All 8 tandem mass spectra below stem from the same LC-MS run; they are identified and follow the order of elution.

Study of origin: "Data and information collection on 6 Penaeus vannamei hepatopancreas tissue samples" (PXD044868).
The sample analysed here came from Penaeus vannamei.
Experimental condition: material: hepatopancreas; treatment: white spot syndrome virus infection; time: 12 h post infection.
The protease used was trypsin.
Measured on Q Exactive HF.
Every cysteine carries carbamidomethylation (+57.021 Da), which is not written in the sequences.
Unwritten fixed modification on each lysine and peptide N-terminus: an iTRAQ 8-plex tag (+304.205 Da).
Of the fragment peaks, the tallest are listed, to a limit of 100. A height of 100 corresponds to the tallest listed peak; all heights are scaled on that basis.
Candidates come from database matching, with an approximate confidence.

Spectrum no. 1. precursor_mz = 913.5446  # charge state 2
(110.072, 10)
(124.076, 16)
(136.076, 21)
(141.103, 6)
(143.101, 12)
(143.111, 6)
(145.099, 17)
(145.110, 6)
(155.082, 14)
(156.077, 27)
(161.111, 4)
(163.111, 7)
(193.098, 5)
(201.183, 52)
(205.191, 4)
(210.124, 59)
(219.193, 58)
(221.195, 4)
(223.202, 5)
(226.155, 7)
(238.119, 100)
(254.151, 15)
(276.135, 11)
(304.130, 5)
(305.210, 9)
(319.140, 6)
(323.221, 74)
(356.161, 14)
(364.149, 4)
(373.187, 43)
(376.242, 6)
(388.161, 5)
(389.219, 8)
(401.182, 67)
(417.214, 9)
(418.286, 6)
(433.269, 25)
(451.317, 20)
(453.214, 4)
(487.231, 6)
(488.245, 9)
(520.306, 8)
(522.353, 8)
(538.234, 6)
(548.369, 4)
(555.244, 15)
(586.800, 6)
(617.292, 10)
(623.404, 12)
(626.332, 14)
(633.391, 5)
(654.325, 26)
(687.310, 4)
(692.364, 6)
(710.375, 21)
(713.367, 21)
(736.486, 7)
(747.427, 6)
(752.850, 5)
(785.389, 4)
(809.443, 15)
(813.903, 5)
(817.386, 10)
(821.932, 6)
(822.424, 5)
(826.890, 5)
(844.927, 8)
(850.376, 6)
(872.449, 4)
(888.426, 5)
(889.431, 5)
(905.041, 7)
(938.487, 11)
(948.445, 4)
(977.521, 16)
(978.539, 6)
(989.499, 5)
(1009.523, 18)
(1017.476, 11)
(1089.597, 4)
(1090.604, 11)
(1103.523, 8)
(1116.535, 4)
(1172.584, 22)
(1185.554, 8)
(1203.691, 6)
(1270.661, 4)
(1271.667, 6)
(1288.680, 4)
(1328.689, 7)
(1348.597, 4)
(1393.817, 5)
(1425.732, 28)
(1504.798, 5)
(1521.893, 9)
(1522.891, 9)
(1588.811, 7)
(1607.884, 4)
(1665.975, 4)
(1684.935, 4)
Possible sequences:
1) QSLNTEIITAK | strong, 90%
Modified residues: only the fixed ones; Bond coverage: 9 of 10; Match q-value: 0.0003
Fragment assignments: 433.269 -> b1; 451.317 -> y1; 977.521 -> b6; 623.404 -> y3; 1090.604 -> b7; 305.210 -> intact tag; 520.306 -> b2; 522.353 -> y2; 736.486 -> y4; 905.041 -> precursor-NH3²⁺; 1203.691 -> b8; 747.427 -> b4; 1393.817 -> y10; 633.391 -> b3

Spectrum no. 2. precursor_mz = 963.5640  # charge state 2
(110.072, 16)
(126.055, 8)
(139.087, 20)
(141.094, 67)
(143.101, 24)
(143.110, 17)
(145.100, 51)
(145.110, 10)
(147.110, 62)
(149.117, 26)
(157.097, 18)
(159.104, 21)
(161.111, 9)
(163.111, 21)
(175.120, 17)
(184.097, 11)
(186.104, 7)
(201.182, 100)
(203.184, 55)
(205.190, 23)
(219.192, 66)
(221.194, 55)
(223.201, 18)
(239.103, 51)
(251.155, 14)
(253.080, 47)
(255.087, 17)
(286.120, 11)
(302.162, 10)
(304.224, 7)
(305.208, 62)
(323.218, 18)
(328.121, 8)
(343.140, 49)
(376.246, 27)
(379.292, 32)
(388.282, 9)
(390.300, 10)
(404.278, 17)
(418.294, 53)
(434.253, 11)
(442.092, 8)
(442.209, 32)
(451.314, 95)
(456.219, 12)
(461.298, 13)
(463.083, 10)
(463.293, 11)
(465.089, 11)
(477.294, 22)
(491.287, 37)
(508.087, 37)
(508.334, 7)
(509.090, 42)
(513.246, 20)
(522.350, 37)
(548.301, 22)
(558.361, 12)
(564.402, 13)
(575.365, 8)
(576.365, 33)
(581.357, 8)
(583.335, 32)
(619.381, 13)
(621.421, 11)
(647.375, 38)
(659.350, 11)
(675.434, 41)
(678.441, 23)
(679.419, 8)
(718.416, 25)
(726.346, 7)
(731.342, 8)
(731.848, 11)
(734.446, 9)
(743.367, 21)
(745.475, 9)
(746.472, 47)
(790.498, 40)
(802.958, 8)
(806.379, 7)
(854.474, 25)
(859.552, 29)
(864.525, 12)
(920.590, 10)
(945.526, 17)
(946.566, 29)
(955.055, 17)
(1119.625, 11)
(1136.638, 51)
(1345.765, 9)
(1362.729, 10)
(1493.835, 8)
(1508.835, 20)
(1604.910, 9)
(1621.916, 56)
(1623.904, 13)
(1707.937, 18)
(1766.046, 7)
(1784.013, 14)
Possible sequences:
1) IYGNIRDPELK | strong, 95%
Modified residues: only the fixed ones; Bond coverage: 5 of 10; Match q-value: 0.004
Fragment assignments: 451.314 -> y1; 418.294 -> b1; 1136.638 -> b7; 675.434 -> y3-H2O; 790.498 -> y4; 1508.835 -> y10; 955.055 -> precursor-NH3²⁺; 564.402 -> y2; 1119.625 -> b7-NH3; 390.300 -> a1; 1362.729 -> b9; 1345.765 -> y9; 581.357 -> b2

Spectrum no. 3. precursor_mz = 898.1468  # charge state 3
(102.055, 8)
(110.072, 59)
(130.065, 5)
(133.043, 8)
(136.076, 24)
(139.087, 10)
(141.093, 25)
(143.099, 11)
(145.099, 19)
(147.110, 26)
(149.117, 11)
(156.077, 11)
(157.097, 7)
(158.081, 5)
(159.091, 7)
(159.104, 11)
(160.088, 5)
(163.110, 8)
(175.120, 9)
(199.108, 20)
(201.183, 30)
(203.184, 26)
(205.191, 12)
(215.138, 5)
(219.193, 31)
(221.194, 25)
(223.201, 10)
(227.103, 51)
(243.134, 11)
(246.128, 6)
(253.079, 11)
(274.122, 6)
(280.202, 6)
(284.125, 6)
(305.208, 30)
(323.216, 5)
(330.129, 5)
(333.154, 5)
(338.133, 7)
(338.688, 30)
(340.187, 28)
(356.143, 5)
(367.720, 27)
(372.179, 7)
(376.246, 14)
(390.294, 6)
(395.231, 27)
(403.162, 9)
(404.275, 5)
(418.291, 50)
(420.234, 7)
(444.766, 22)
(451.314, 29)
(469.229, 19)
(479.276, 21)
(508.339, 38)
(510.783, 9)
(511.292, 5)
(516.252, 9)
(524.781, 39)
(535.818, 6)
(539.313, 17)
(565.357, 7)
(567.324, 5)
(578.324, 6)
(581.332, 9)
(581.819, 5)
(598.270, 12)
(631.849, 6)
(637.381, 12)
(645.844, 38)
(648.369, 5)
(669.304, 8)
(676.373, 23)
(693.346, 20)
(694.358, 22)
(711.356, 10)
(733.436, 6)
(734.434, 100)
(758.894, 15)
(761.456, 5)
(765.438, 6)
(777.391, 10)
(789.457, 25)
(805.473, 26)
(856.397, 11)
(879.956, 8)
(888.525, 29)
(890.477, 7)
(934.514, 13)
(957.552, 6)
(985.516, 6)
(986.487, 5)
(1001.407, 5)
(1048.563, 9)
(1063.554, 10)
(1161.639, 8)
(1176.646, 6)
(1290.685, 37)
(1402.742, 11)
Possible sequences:
1) AYHLVCLEPELEEAPEGK | very strong, 99%
Modified residues: only the fixed ones; Bond coverage: 16 of 17; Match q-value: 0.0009
Fragment assignments: 734.434 -> y4; 110.072 -> immonium H; 227.103 -> internal-EP; 524.781 -> b6²⁺; 645.844 -> b8²⁺; 508.339 -> y2; 1290.685 -> b8; 338.688 -> b3²⁺; 888.525 -> b5; 451.314 -> y1; 340.187 -> internal-LEP; 395.231 -> b4²⁺; 367.720 -> y4²⁺; 805.473 -> y5; 789.457 -> b4; 136.076 -> immonium Y; 676.373 -> b3; 444.766 -> b5²⁺; 199.108 -> internal-EP-CO; 469.229 -> internal-LEPE; 539.313 -> b2; 758.894 -> b10²⁺; 376.246 -> b1; 934.514 -> y6; 637.381 -> y3; 598.270 -> internal-PELEE; 243.134 -> internal-LE; 1402.742 -> y10; 1063.554 -> y7; 403.162 -> internal-CLE; 1048.563 -> b6; 669.304 -> internal-PELEEA; 102.055 -> immonium E; 133.043 -> immonium C(cam); 1161.639 -> b7; 879.956 -> b12²⁺; 338.133 -> internal-EPE-H2O; 372.179 -> internal-ELE; 1176.646 -> y8; 274.122 -> internal-CL; 284.125 -> internal-PEG; 246.128 -> internal-CL-CO; 356.143 -> internal-EPE; 215.138 -> internal-LE-CO; 330.129 -> internal-EEA; 761.456 -> a4

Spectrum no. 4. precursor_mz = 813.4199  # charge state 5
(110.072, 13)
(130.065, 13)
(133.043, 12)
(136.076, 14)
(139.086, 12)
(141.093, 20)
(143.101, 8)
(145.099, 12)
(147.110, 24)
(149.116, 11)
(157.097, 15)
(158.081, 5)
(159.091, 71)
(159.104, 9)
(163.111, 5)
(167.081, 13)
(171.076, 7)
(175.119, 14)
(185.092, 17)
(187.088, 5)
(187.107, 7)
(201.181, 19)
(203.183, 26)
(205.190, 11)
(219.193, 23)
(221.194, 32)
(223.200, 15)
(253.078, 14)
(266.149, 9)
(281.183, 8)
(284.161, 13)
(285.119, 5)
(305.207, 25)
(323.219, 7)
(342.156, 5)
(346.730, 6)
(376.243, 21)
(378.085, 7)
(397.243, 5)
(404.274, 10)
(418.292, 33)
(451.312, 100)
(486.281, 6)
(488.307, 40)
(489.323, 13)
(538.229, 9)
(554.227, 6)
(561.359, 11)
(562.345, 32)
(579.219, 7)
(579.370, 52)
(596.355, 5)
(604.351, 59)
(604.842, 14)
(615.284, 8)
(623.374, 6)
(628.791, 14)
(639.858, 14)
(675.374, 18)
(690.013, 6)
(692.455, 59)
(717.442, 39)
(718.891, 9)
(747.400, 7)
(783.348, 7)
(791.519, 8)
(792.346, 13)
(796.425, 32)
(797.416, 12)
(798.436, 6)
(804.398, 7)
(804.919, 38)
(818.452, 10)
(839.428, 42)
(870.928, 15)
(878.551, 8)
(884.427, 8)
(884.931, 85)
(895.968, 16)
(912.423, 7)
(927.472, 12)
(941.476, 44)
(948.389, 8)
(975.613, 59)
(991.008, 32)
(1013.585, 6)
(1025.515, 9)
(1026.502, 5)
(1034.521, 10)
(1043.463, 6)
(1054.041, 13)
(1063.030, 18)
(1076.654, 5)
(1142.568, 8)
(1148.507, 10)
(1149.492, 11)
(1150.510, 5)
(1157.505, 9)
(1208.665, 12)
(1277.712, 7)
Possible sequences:
1) AIDIPAQGHAASGDCIVSGWGTTSEGGSTPSVLQK | very strong, 99%
Modified residues: only the fixed ones; Bond coverage: 23 of 34; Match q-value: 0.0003
Fragment assignments: 451.312 -> y1; 884.931 -> b15²⁺; 159.091 -> immonium W; 975.613 -> y6; 604.351 -> b3; 692.455 -> y3; 579.370 -> y2; 941.476 -> b16²⁺; 488.307 -> y6²⁺; 717.442 -> b4; 804.919 -> b14²⁺; 562.345 -> y2-NH3; 991.008 -> b17²⁺; 376.243 -> b1; 1063.030 -> b19²⁺; 675.374 -> b11²⁺; 185.092 -> internal-PS; 157.097 -> internal-PS-CO; 639.858 -> b10²⁺; 284.161 -> internal-PSV; 489.323 -> b2; 110.072 -> immonium H; 167.081 -> internal-PS-H2O; 1054.041 -> b19-H2O²⁺; 133.043 -> immonium C(cam); 561.359 -> y2-H2O; 1034.521 -> b18²⁺; 718.891 -> b12²⁺; 266.149 -> internal-PSV-H2O; 1025.515 -> b18-H2O²⁺; 791.519 -> y4; 878.551 -> y5; 1277.712 -> y10; 187.107 -> internal-VS; 747.400 -> b13²⁺; 1013.585 -> b7; 346.730 -> y3²⁺; 397.243 -> internal-PSVL; 1076.654 -> y7

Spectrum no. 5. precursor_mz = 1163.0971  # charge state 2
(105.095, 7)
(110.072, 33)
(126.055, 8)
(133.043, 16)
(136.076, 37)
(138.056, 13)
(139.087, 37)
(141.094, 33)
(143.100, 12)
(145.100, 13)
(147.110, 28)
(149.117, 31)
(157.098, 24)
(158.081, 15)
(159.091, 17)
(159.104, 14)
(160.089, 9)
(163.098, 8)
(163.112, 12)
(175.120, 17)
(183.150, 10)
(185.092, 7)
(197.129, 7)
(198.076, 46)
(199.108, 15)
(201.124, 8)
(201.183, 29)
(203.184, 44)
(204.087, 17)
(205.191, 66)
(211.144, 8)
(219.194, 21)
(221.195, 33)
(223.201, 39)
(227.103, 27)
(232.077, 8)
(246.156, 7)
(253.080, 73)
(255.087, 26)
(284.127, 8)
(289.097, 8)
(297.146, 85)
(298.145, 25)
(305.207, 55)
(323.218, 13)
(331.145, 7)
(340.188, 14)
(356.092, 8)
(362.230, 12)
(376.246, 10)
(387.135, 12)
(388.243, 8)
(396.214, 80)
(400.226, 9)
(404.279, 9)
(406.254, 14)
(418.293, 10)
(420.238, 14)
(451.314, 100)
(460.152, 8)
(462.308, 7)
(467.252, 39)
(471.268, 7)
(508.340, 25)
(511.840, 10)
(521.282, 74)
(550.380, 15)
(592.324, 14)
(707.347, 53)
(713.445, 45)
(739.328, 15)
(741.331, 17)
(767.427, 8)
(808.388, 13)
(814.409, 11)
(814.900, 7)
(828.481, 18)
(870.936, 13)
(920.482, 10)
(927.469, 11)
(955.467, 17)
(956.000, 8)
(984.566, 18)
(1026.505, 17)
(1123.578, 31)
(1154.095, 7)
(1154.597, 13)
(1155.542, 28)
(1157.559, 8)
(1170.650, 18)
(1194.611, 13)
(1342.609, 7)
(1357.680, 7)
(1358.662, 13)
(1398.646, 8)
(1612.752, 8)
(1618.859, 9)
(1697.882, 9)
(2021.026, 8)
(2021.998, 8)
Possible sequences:
1) TDADTFAEWGVDYVK | very strong, 99%
Modified residues: only the fixed ones; Bond coverage: 14 of 14; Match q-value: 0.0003
Fragment assignments: 451.314 -> y1; 521.282 -> b2; 707.347 -> b4; 713.445 -> y3; 136.076 -> immonium Y; 1155.542 -> b8; 828.481 -> y4; 1170.650 -> y7; 984.566 -> y6; 955.467 -> b6; 1026.505 -> b7; 159.091 -> immonium W; 550.380 -> y2; 592.324 -> b3; 406.254 -> b1; 1154.597 -> precursor-NH3²⁺; 808.388 -> b5; 927.469 -> a6; 1618.859 -> y11; 1398.646 -> b10; 1612.752 -> b12; 1154.095 -> precursor-H2O²⁺

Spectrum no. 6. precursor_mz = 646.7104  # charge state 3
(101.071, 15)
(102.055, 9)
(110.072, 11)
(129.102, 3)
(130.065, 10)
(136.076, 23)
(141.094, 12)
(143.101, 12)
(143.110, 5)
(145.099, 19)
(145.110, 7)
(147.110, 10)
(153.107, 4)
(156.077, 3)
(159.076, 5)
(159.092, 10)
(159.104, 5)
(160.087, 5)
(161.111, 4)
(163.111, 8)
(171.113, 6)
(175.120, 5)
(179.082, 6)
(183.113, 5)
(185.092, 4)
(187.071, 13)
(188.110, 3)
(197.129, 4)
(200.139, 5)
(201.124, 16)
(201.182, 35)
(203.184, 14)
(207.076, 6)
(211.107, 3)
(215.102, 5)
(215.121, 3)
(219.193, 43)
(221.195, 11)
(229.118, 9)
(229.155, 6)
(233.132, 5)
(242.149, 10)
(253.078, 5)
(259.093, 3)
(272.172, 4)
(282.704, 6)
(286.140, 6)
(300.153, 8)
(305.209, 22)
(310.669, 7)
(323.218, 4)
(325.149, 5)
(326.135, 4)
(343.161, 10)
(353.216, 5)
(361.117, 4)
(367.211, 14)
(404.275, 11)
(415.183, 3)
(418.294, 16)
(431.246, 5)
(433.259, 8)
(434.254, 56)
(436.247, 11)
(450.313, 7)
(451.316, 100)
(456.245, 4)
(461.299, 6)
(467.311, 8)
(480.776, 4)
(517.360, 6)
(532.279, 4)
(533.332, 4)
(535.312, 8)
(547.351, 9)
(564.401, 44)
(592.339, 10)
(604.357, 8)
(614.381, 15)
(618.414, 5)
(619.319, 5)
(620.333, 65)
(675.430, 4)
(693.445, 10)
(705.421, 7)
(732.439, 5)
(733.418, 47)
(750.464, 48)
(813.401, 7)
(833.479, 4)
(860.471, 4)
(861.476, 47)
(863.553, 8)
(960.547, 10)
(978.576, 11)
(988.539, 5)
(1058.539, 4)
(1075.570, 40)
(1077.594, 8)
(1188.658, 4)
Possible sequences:
1) EWLQVDLGELK | very strong, 99%
Modified residues: only the fixed ones; Bond coverage: 10 of 10; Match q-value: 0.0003
Fragment assignments: 451.316 -> y1; 620.333 -> b2; 434.254 -> b1; 750.464 -> y4; 733.418 -> b3; 861.476 -> b4; 564.401 -> y2; 1075.570 -> b6; 201.124 -> internal-DL-CO; 101.071 -> immonium Q; 187.071 -> internal-GE; 978.576 -> y6; 343.161 -> internal-QVD; 159.092 -> immonium W; 242.149 -> internal-LQ; 960.547 -> b5; 592.339 -> a2; 693.445 -> y3; 102.055 -> immonium E; 229.118 -> internal-DL; 863.553 -> y5; 300.153 -> internal-LGE; 705.421 -> a3; 282.704 -> y2²⁺; 286.140 -> internal-DLG; 171.113 -> internal-LG; 159.076 -> internal-GE-CO; 215.102 -> internal-VD; 833.479 -> a4; 1058.539 -> b6-NH3; 456.245 -> internal-LQVD; 1188.658 -> b7; 675.430 -> y3-H2O; 415.183 -> internal-DLGE

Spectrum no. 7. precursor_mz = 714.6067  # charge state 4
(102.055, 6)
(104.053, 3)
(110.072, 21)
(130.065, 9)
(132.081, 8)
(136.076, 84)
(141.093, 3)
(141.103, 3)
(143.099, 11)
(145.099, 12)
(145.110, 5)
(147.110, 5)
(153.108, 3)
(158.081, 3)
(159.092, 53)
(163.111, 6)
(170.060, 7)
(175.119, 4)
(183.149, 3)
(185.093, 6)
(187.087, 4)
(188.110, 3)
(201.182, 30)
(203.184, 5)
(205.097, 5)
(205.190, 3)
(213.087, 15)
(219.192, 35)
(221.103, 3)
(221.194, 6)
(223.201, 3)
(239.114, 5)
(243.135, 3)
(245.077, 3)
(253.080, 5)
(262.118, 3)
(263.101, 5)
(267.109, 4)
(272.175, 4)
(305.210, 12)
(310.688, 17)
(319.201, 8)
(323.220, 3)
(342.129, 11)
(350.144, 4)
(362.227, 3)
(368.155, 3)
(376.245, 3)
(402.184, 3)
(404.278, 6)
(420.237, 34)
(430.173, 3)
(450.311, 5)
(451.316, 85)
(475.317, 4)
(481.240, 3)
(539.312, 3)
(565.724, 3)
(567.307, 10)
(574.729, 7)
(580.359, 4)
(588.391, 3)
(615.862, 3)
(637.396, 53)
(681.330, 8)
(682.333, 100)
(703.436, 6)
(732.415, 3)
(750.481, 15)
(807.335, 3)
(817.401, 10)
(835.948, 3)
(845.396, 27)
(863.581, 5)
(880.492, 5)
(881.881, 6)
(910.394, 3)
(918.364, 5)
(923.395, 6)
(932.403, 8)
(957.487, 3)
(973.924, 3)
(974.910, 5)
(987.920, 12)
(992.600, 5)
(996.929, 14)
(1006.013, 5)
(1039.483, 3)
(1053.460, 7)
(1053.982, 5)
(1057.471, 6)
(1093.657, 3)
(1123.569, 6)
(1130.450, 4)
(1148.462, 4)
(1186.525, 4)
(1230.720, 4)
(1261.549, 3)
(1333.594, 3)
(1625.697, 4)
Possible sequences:
1) DFDYPDEFYEHTEILWK | very strong, 99%
Modified residues: only the fixed ones; Bond coverage: 15 of 16; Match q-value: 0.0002
Fragment assignments: 682.333 -> b3; 451.316 -> y1; 136.076 -> immonium Y; 159.092 -> immonium W; 637.396 -> y2; 420.237 -> b1; 845.396 -> b4; 110.072 -> immonium H; 310.688 -> y2-NH3²⁺; 213.087 -> internal-PD; 750.481 -> y3; 996.929 -> b13²⁺; 987.920 -> b13-H2O²⁺; 305.210 -> intact tag; 342.129 -> internal-PDE; 567.307 -> b2; 817.401 -> a4; 932.403 -> b12²⁺; 319.201 -> y2²⁺; 1053.460 -> b14²⁺; 102.055 -> immonium E; 881.881 -> b11²⁺; 185.093 -> internal-PD-CO; 923.395 -> b12-H2O²⁺; 1057.471 -> b6; 1006.013 -> y13²⁺; 992.600 -> y5; 239.114 -> internal-HT; 263.101 -> internal-FD; 863.581 -> y4; 1625.697 -> b10; 1186.525 -> b7; 267.109 -> internal-EH; 350.144 -> internal-EHT-H2O; 1230.720 -> y7; 615.862 -> y7²⁺; 368.155 -> internal-EHT; 1093.657 -> y6; 481.240 -> internal-HTEI; 957.487 -> y12²⁺; 1333.594 -> b8; 221.103 -> internal-HT-H2O; 1039.483 -> b6-H2O; 243.135 -> internal-EI; 539.312 -> a2; 245.077 -> internal-DE; 430.173 -> internal-YEH

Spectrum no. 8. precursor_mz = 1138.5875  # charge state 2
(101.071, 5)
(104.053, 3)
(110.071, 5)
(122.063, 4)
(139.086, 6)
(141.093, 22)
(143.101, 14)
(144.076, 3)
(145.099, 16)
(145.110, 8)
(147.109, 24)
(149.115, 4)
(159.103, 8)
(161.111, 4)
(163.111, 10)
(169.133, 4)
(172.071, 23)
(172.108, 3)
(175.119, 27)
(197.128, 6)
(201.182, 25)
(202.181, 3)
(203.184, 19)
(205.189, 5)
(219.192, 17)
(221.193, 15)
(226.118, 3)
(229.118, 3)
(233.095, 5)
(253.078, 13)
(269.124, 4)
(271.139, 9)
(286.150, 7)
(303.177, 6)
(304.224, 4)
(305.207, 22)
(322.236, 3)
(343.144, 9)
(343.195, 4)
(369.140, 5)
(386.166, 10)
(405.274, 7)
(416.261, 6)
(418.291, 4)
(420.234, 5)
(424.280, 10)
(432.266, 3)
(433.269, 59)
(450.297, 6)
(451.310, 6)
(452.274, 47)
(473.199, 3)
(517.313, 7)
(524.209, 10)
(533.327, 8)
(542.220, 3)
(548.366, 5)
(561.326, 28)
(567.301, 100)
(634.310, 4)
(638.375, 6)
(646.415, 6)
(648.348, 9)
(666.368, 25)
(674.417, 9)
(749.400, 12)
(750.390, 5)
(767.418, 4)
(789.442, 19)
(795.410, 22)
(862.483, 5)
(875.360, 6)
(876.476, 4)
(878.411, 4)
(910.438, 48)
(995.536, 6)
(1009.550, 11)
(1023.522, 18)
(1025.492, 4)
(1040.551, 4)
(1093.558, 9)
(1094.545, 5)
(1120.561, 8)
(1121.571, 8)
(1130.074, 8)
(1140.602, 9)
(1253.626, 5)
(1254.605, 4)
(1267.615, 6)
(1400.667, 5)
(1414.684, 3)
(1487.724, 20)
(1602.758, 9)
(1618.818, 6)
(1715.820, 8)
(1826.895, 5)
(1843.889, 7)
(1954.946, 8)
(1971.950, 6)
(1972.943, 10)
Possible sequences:
1) QQLDSFDEFITMTIQR | very strong, 99%
Modified residues: only the fixed ones; Bond coverage: 14 of 15; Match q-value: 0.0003
Fragment assignments: 433.269 -> b1; 561.326 -> b2; 175.119 -> y1; 1487.724 -> y12; 789.442 -> b4; 749.400 -> y6; 1009.550 -> y8; 648.348 -> y5; 1602.758 -> y13; 674.417 -> b3; 533.327 -> a2; 1121.571 -> y9-NH3; 1130.074 -> precursor-NH3²⁺; 1120.561 -> b7-H2O; 1715.820 -> y14; 517.313 -> y4; 405.274 -> a1; 1843.889 -> y15; 286.150 -> y2-NH3; 1267.615 -> b8; 303.177 -> y2; 646.415 -> a3; 416.261 -> y3; 862.483 -> y7; 101.071 -> immonium Q; 1826.895 -> y15-NH3; 1400.667 -> y11; 1253.626 -> y10; 876.476 -> b5; 1414.684 -> b9; 104.053 -> immonium M